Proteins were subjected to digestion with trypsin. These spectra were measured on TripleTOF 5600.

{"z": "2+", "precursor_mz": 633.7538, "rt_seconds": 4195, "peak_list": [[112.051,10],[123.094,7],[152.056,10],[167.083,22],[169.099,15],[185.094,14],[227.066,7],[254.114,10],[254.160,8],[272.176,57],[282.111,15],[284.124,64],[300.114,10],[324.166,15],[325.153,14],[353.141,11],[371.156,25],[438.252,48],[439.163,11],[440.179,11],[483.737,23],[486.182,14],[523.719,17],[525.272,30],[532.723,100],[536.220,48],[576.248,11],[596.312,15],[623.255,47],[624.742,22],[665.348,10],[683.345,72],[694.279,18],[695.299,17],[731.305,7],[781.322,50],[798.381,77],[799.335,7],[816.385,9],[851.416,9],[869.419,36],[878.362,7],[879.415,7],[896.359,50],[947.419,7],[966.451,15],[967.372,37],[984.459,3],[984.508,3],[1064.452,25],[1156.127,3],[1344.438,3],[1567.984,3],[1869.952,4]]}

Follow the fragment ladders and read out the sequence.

The neutral mass is 1265.493 Da for the 2+ precursor at m/z 633.7538.

y-ion ladder, read starting at the C-terminus, from H2O plus a proton (19.018):
y2 272.176: +253.158 = a gap, perhaps P + R
y3 439.163: +166.987 = S(+79.97)
y4 536.220: +97.057 = P
y5 623.255: +87.035 = S
y6 694.279: +71.024 = A
y7 781.322: +87.043 = S
y8 896.359: +115.037 = D
y10 1064.452: +168.093 = a gap, perhaps A + P
MH+ - last y ion: 202.05 = a gap, perhaps D + S

b ions, from the N-terminus, starting at a proton (1.007):
b? 300.114: +299.107 = unidentified residues
b? 371.156: +71.042 = A
b? 486.182: +115.026 = D

b 300.114 plus y 1064.452 differs from the neutral mass plus two protons by 97.06 = P

Partial sequence: <202.05>PADSASPS(+79.97)<253.158>.

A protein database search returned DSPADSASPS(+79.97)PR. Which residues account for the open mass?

DS weighs 202.059, for the gap of 202.05.
PR weighs 253.154, for the gap of 253.158.
Peptide mass: 1265.493 Da (calculated).

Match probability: 99%
Peaks accounted for:
* 532.723 = y10++
* 798.381 = y8-H3PO4
* 683.345 = y7-H3PO4
* 284.124 = internal PAD
* 272.176 = y2
* 896.359 = y8
* 781.322 = y7
* 438.252 = y4-H3PO4
* 536.220 = y4
* 623.255 = y5
* 967.372 = y9
* 869.419 = y9-H3PO4
* 525.272 = y5-H3PO4
* 371.156 = b4
* 1064.452 = y10
* 483.737 = y10-H3PO4++
* 624.742 = precursor-H2O++
* 694.279 = y6
* 523.719 = y10-H2O++
* 282.111 = b3-H2O
* 596.312 = y6-H3PO4
* 966.451 = y10-H3PO4
* 486.182 = b5
* 185.094 = internal SP
* 353.141 = b4-H2O
* 439.163 = y3
* 576.248 = y11++
* 300.114 = b3
* 254.160 = y2-H2O